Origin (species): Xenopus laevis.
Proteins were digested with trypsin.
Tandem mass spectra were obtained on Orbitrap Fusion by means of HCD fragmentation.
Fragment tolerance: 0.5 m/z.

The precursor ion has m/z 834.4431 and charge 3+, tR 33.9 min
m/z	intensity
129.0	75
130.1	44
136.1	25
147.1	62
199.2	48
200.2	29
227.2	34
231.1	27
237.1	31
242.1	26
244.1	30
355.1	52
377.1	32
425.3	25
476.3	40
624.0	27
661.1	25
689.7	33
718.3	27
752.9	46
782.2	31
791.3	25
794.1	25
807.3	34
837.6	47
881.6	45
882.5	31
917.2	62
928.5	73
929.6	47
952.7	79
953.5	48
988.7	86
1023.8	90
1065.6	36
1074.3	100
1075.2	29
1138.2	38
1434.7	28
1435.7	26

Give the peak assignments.
147.1 = y_1, 377.1 = y_3, 476.3 = y_4, 928.5 = y_9, 1065.6 = y_10, 661.1 = y_13(2+), 689.7 = y_14(2+), 1434.7 = y_15, 718.3 = y_15(2+), 782.2 = y_16(2+), 881.6 = y_18(2+), 917.2 = y_19(2+), 952.7 = y_20(2+), 1023.8 = y_22(2+), 1074.3 = y_23(2+), 1138.2 = y_24(2+), 227.2 = b_2, 355.1 = b_3, 129.0 = y_1-H2O, 199.2 = a_2, 929.6 = y_9+i, 1435.7 = y_15+i

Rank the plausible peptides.
LLQTAAAAAQQGGPASHPNAAVVTEK
Probability: 0.99

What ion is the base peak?
The peak at m/z 1074.3 is assigned to y_23(2+), which represents the last 23 residues (TAAAAAQQGGPASHPNAAVVTEK), charge 2+.

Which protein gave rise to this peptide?
Signal transducer and activator of transcription 3.1 (stat3.1, Q9PVX8), residues 115 to 140; it is shared, with other genes numbering 1.